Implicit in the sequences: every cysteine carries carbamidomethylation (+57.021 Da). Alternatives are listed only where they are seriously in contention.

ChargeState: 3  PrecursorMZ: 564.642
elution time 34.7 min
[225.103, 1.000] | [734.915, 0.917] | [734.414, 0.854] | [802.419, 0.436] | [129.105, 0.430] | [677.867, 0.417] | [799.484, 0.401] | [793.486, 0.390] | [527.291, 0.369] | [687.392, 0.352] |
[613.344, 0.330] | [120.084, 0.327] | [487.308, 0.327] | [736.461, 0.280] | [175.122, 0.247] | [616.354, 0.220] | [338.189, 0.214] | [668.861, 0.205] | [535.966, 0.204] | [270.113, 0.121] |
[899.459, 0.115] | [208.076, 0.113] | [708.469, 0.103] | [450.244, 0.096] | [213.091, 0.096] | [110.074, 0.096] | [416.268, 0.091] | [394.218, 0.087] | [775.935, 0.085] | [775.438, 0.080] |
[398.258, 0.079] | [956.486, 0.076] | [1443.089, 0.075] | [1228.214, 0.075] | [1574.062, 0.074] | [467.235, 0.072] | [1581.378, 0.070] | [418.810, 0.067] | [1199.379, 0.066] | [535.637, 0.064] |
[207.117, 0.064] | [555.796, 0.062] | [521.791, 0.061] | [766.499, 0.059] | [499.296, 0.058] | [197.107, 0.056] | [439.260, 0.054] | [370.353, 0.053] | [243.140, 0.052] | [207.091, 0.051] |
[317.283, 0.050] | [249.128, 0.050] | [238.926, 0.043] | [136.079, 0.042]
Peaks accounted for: 175.122 -> y1; 416.268 -> y3; 487.308 -> y4; 616.354 -> y5; 687.392 -> y6; 802.419 -> y7; 450.244 -> y8(2+); 956.486 -> y9; 775.438 -> y15(2+); 398.258 -> b4; 736.461 -> b8; 793.486 -> b9; 708.469 -> a8; 775.935 -> y15(2+) iso1
Leading candidate: AAVRPLGAGPDAEAQLR
P(correct): 0.99
Mods: none; Formula: C72H122N24O23; Share of listed intensity explained: 27%; Source protein: Sharpin (SHARPIN, Q9H0F6); Residues: 26-42; Organism: Homo sapiens; Measured neutral mass: 1690.904 Da; Stretches of unproven order: V3-R4, P5-A8, Q15-L16

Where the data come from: This sample is of Homo sapiens origin. Ions fragmented via HCD.